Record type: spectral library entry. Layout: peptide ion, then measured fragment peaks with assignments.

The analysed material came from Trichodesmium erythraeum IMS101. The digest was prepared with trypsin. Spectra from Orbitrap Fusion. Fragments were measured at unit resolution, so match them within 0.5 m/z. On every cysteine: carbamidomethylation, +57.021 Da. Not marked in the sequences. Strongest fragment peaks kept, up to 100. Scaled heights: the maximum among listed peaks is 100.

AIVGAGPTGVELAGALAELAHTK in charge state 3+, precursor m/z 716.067
157.1 100 a2
158.2 12
185.1 58 b2
186.1 9
200.1 7
228.2 12
239.1 12
257.2 10
284.2 8 b3
285.1 13 y5^2
299.1 10
313.2 15 a4
314.2 8
327.2 12
341.2 15 b4
342.1 11
355.1 10
356.2 10
366.2 9
367.2 16 y3-H2O
384.2 18 a5
385.2 39 y3
386.2 12 y3 M+1
412.3 13 b5
413.2 11
423.3 12
424.2 16
438.2 15 y4-H2O
441.3 12 a6
442.3 12
456.2 38 y4
484.2 12
495.3 10
512.3 8
513.3 8
522.3 23
523.3 13
540.3 8
541.3 14 y11^2
551.3 8 y5-H2O
560.3 9
569.3 29 y5
570.3 19
597.3 11 b14^2
598.4 10
611.3 8
626.3 10
651.4 8
654.3 8
656.3 8
669.3 10
698.3 35 y6
699.4 16 y6 M+1
725.4 12 b17^2
751.4 9 y7-H2O
763.4 10
764.4 8
768.4 13
769.4 57 y7
770.4 31 y7 M+1
782.3 10
783.4 10
796.4 8
831.4 8 y17-NH3^2
839.4 14
839.9 16 y17^2
840.4 10
853.4 10
854.4 9
859.4 9
864.4 16 y8-H2O
865.4 7
868.4 15
881.4 7 b20^2
882.4 36 y8
883.5 22 y8 M+1
932.5 8 y20^2
935.4 9
952.5 11 b11
953.5 18 y9
954.5 17
992.5 11 y10-H2O
993.5 11
1010.5 81 y10
1011.6 61 y10 M+1
1012.5 11
1063.6 14 y11-H2O
1080.5 8
1081.5 53 y11
1082.6 48
1083.5 15
1194.6 31 y12
1195.6 32
1305.6 9
1323.7 30 y13
1324.7 47
1325.6 16
1423.8 10
1480.8 13
1481.7 10
Confidence in the match: 0.99

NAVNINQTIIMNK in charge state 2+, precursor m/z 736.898
129.2 48
136.0 63
158.0 62 a2
171.2 31
175.1 36
186.1 58 b2
201.1 52
213.2 31
226.0 40
227.0 29
244.1 51
250.1 59
261.2 39 y2
268.1 29 b3-NH3
269.2 27
276.1 27
278.2 35
285.1 48 b3
300.1 29
315.2 32
326.2 31
335.2 31
344.0 27
369.1 35
382.0 42
392.2 44 y3
398.2 37
416.1 37
427.1 41
456.0 30
457.3 28
464.2 41
467.2 28
469.1 29
470.1 33
472.9 27
489.8 32
493.0 32
497.1 32
498.2 30
504.3 38
505.2 76 y4
506.1 47
512.3 46 b5
517.0 29
525.0 45
528.2 49
529.4 40
542.3 44
550.7 28
553.2 61
554.1 45
556.2 32
561.3 31
563.2 58
567.2 27
569.2 34
573.3 29
578.6 46
586.3 36
587.2 30
589.1 29
597.2 29
606.3 38
607.3 34
612.2 29
612.8 46
618.3 35 y5
625.2 30
628.1 27
640.2 27
648.4 100
657.9 28
660.2 28
665.2 43
675.3 30
688.2 27
698.2 27
705.4 33
714.4 36
719.0 55
724.7 43
744.2 31
748.0 39
771.3 75
772.3 31
798.2 40
809.2 28
822.1 30
830.4 27 y7-NH3
839.2 29
878.9 30
907.5 33
928.4 29
944.4 31
961.6 28 y8
998.4 32
1045.5 29
1078.4 33
1188.5 36 y10
Confidence in the match: 0.99

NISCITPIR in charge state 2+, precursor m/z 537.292
129.2 6
130.2 3
136.1 2
141.1 4
147.1 2
149.0 3
155.1 6
157.1 5 y1-H2O
174.8 2
175.2 4 y1
183.2 8
184.1 1
185.2 2
197.1 2
199.1 2
199.8 2
200.2 53 a2
201.2 6
211.1 3 b2-NH3
213.1 2
214.2 2
215.1 2
223.0 2
225.0 1
228.1 12 b2
242.1 2
246.2 2
248.1 3
252.2 1
256.2 3
258.2 2
270.2 2
272.1 1
280.1 1
281.1 6
282.1 2
288.2 1
297.1 1
298.1 2
299.1 6
300.0 3
315.1 4 b3
325.2 2
338.2 2
341.1 2
343.1 2
344.9 2
345.9 1
351.2 1
355.0 2
361.1 2
367.2 1
368.2 10 y3-NH3
369.2 2 y3-NH3 M+1
375.2 2
383.1 1
384.2 3
385.2 10 y3
386.3 2 y3 M+1
415.1 4
416.0 3
417.0 2
425.2 2
430.3 2
442.2 4
444.1 1
448.2 7
449.2 2
457.2 1
462.2 2
468.3 1
469.3 3 y4-NH3
485.3 2
486.3 11 y4
487.3 4 y4 M+1
557.3 2
599.3 14 y5
600.4 4 y5 M+1
601.4 2
604.3 1
626.2 1
655.3 1
675.3 1
742.3 1
755.4 3
759.4 22 y6
760.3 8 y6 M+1
788.4 2
802.4 6
803.4 1
804.4 1
828.5 3 y7-H2O
829.4 2
846.4 100 y7
847.4 37 y7 M+1
847.8 2
848.4 8
856.4 1
969.4 11
970.4 4
Confidence in the match: 0.99